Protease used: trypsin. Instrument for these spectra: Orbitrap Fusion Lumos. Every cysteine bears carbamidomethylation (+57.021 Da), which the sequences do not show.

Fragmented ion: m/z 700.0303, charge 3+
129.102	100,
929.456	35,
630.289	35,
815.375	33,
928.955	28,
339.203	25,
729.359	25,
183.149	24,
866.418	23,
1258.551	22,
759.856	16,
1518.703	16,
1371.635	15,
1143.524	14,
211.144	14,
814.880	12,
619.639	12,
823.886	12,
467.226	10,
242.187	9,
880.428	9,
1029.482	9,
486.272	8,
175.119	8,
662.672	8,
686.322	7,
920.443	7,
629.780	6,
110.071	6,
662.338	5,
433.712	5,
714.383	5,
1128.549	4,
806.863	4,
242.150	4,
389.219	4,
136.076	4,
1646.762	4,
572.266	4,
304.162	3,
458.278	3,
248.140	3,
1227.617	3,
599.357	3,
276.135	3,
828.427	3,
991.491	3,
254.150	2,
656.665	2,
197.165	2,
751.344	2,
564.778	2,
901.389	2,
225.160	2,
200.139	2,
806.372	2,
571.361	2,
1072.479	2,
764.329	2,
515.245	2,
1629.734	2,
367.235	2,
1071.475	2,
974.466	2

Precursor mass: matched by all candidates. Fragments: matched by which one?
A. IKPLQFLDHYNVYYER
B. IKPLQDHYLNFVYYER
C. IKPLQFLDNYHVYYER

C
Matched b and y fragment ions: 18 for A, 12 for B and 22 for C.

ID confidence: almost certain, 99%
Peak assignments:
ion	m/z
imm H	110.071
imm Y	136.076
y(1)	175.119
internal-PL-28	183.149
internal-PL	211.144
b(2)-17	225.160
internal-LQ	242.150
b(2)	242.187
internal-QF-28	248.140
internal-QF	276.135
y(2)	304.162
internal-PLQ	339.203
internal-LQF	389.219
y(6)^2	433.712
y(3)	467.226
internal-PLQF	486.272
y(7)^2	515.245
y(8)^2	572.266
internal-PLQFL	599.357
y(14)^3	619.639
y(9)^2	629.780
y(4)	630.289
y(15)^3	662.338
y(15)^3 isotope	662.672
y(10)^2	686.322
internal-PLQFLD	714.383
y(5)	729.359
y(11)-17^2	751.344
y(11)^2	759.856
y(12)-18^2	814.880
y(12)-17^2	815.375
y(12)^2	823.886
y(6)	866.418
y(13)^2	880.428
y(14)-17^2	920.443
y(14)^2	928.955
y(14)^2 isotope	929.456
y(7)	1029.482
y(8)	1143.524
y(9)	1258.551
y(10)	1371.635
y(11)	1518.703
y(12)-17	1629.734
y(12)	1646.762